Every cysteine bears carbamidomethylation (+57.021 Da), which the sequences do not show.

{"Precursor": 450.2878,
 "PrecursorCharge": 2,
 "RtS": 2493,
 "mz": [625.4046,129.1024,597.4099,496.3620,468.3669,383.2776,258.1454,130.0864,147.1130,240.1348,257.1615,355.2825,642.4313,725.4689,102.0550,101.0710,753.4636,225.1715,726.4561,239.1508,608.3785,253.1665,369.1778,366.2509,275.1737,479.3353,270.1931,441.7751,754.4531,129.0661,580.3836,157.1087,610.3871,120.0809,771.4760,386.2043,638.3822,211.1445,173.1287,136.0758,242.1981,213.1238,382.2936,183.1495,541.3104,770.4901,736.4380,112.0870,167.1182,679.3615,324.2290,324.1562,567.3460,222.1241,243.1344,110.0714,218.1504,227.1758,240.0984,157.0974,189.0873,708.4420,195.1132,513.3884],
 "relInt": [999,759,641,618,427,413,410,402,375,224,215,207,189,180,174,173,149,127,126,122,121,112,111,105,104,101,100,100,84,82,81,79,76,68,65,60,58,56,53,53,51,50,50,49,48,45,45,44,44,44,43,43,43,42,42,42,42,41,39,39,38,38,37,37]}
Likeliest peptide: RLILEQK (50%); RLIIEQK (50%)
Assigned peaks (best match): {"147.1130": "y1", "275.1737": "y2", "270.1931": "b2", "383.2776": "b3", "496.3620": "b4", "625.4046": "b5", "753.4636": "b6", "129.1024": "y1-H2O", "130.0864": "y1-NH3", "257.1615": "y2-H2O", "258.1454": "y2-NH3", "386.2043": "y3-H2O", "253.1665": "b2-NH3", "366.2509": "b3-NH3", "479.3353": "b4-NH3", "608.3785": "b5-NH3", "736.4380": "b6-NH3", "242.1981": "a2", "355.2825": "a3", "468.3669": "a4", "597.4099": "a5", "725.4689": "a6", "441.7751": "parent-NH3²⁺", "227.1758": "internal LI", "243.1344": "internal LE", "101.0710": "Q immonium", "102.0550": "E immonium", "112.0870": "R-NH3 immonium"}

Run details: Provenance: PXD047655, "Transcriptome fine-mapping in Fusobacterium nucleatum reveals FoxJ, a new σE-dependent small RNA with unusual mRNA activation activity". Organism: Fusobacterium nucleatum subsp. nucleatum ATCC 23726. Sample details: strain: ATCC 23726; material: cells; genome: NZ_CP028109.1. Digestion enzyme: trypsin. The spectra come from Orbitrap Fusion, and fragmentation was by HCD.